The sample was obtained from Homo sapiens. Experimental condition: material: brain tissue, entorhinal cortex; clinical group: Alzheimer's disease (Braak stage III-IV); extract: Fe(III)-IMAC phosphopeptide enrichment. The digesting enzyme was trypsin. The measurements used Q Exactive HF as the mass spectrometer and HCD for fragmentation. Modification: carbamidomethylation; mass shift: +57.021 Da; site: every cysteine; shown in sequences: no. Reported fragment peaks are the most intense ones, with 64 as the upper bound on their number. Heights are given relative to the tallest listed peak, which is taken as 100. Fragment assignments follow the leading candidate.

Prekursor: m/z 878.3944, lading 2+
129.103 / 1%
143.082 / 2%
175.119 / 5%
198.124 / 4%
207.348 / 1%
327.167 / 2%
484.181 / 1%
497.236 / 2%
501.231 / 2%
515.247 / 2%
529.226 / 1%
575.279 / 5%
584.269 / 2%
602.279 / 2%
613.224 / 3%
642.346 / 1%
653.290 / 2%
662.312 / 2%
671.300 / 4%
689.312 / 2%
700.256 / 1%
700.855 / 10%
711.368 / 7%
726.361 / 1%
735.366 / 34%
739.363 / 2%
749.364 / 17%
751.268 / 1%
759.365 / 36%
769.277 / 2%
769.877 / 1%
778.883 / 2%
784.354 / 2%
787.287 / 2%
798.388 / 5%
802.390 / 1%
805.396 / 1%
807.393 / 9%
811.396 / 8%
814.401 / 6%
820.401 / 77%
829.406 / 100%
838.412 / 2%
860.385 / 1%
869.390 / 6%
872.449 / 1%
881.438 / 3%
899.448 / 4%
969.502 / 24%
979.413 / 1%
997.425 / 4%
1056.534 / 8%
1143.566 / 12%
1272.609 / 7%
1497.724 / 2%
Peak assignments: y1 (175.119) | y5 (575.279) | y6 (662.312) | y7 (759.365) | y8 (872.449) | y9 (969.502) | y10 (1056.534) | y11 (1143.566) | y12 (1272.609) | y13++ (700.855) | y14++ (784.354) | b4 (484.181) | b5 (613.224) | b6 (700.256) | b7 (787.287) | b9 (997.425) | y14-H3PO4++ (735.366) | y15-H3PO4++ (778.883) | b5-H3PO4 (515.247) | b6-H3PO4 (602.279) | b7-H3PO4 (689.312) | b7-H2O (769.277) | b9-H3PO4 (899.448) | b9-H2O (979.413) | precursor-H3PO4++ (829.406) | precursor-H2O++ (869.390)
Proposed peptide: TSS[Phospho]KESSPIPSPTSDR (firm, 99%)
Monoisotopic mass: 1754.7724 Da; Error: +1.1 ppm; Intensity explained: 63%; Bond coverage: 11 of 15; Protein: Spectrin beta chain, non-erythrocytic 1 (SPTBN1, Q01082); Location: 2159-2174; Order not shown by the fragments: T1-S2, P12-D15